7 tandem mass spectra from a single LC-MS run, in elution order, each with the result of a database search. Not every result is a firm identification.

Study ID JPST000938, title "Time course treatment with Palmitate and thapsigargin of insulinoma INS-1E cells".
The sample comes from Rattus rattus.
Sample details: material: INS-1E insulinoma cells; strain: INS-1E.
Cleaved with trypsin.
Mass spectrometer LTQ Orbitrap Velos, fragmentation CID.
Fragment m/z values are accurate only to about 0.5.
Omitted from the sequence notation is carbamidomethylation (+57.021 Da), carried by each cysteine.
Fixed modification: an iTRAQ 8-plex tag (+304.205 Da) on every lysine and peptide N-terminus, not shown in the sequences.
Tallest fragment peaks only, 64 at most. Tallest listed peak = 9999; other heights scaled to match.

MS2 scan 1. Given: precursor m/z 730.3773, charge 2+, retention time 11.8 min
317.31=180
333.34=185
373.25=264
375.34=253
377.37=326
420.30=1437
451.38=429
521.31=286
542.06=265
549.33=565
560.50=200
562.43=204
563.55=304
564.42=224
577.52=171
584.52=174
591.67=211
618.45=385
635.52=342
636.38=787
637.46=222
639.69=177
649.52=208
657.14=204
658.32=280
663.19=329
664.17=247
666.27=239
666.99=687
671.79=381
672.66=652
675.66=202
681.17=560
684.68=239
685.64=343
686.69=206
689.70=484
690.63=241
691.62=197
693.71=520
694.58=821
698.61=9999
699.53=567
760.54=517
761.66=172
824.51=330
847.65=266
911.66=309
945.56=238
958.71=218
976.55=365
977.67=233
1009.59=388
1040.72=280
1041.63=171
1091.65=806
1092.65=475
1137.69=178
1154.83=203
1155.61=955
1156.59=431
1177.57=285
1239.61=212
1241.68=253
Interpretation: DESPM[Oxidation]EK - tentative
Peak annotations: 451.38 y(1), 824.51 y(4), 911.66 y(5), 1040.72 y(6), 420.30 b(1), 549.33 b(2), 636.38 b(3), 1009.59 b(6), 562.43 y(2)-H2O, 618.45 b(3)-H2O, 521.31 a(2), 637.46 b(3) 13C, 1041.63 y(6) 13C

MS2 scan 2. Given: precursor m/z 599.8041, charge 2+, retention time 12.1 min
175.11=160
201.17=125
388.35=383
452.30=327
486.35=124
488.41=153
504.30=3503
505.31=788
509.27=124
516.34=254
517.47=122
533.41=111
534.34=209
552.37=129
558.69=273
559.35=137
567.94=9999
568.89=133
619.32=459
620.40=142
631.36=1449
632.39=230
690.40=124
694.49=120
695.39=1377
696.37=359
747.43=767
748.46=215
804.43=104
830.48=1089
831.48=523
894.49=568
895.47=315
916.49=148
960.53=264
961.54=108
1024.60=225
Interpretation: FQDEAER - fairly confident
Peak annotations: 175.11 y(1), 504.30 y(4), 619.32 y(5), 747.43 y(6), 452.30 b(1), 695.39 b(3), 895.47 b(5), 1024.60 b(6), 552.37 a(2), 505.31 y(4) 13C, 620.40 y(5) 13C, 696.37 b(3) 13C, 748.46 y(6) 13C

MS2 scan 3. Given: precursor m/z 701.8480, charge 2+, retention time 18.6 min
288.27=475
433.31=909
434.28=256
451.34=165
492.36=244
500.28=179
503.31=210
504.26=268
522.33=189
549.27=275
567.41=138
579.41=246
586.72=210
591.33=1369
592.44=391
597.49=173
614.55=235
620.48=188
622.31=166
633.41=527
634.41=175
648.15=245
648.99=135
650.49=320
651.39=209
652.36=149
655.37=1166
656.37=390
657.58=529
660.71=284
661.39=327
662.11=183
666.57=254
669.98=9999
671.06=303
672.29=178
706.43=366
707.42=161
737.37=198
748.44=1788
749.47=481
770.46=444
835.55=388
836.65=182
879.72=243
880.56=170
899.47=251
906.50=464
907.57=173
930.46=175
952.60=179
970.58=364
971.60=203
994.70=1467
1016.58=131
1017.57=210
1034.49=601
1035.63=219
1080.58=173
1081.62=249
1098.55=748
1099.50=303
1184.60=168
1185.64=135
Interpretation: no peptide assigned

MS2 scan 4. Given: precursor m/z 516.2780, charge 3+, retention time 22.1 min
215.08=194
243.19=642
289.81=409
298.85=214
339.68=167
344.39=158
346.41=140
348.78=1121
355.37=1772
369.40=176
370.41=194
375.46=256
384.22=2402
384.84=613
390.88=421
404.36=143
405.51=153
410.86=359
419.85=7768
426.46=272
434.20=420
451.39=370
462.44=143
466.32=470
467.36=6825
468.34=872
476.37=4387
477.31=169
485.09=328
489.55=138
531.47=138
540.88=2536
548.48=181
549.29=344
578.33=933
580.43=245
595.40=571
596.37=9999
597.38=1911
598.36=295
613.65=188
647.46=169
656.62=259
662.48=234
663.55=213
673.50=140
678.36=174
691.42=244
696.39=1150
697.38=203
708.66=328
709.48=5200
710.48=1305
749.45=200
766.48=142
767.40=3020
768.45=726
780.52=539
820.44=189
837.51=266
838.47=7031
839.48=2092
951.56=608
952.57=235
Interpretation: unknown

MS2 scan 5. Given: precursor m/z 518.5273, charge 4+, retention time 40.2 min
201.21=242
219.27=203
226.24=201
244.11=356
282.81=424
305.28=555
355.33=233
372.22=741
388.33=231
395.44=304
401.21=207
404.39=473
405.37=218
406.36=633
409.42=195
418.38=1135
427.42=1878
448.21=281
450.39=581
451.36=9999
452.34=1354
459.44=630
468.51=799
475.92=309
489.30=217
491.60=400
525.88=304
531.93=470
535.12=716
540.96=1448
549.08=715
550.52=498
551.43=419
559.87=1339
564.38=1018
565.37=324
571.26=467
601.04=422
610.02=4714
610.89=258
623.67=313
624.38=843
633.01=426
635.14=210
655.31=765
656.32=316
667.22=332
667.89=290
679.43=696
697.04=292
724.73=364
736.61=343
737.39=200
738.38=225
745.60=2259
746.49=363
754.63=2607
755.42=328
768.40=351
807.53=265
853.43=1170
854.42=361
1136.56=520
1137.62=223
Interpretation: unknown

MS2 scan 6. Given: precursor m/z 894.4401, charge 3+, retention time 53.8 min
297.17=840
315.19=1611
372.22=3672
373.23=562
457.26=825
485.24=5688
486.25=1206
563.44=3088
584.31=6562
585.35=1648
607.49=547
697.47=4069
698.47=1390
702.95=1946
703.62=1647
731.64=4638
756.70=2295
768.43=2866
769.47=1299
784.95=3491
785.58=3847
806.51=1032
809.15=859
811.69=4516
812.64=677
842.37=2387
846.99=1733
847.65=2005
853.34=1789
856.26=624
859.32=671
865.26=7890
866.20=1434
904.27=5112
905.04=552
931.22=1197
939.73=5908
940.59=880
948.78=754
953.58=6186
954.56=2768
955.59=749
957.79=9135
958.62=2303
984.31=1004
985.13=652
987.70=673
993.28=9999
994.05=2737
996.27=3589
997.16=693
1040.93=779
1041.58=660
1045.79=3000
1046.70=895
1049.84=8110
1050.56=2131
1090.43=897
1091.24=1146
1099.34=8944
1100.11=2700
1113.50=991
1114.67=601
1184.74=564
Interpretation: no confident match

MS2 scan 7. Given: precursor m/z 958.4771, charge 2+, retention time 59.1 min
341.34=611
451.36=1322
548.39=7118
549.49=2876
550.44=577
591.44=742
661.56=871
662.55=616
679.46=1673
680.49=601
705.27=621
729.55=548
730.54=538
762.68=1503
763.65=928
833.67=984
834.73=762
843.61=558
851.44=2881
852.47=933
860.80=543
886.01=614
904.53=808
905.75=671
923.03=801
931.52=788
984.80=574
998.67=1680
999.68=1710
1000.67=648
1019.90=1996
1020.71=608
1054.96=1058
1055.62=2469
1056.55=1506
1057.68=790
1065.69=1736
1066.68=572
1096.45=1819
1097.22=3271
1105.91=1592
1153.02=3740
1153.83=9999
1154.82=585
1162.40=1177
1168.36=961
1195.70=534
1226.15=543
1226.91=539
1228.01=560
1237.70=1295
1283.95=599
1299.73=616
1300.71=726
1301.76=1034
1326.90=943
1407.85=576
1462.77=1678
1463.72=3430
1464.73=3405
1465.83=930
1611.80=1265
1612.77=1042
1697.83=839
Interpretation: unidentified